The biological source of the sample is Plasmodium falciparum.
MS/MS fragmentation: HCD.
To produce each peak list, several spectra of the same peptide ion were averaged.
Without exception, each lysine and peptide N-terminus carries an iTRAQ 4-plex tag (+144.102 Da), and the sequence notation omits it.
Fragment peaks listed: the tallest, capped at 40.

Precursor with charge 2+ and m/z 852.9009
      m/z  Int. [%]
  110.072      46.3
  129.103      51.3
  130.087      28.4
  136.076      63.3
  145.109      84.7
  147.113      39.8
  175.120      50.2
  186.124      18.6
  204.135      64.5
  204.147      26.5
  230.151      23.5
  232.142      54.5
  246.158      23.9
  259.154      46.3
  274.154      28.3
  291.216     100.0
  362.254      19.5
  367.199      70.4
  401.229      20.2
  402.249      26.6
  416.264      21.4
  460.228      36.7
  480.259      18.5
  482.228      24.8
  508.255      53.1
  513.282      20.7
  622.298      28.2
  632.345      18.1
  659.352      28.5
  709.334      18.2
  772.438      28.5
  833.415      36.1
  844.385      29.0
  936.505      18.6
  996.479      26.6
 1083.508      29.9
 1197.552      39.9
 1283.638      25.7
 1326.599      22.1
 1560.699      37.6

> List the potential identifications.
SFENSYSNSEQIR [99%]

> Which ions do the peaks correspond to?
Y immonium: 136.08
cleaved tag: 145.11
y1: 175.12
a1: 204.15
b1: 232.14
y3: 416.26
a3: 480.26
b3: 508.26
b4: 622.30
y5: 632.35
b5: 709.33
y7: 833.42
prec-NH3^2+: 844.39
y8: 996.48
y9: 1083.51
y10: 1197.55
y11: 1326.60

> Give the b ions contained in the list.
b1, b3, b4 and b5.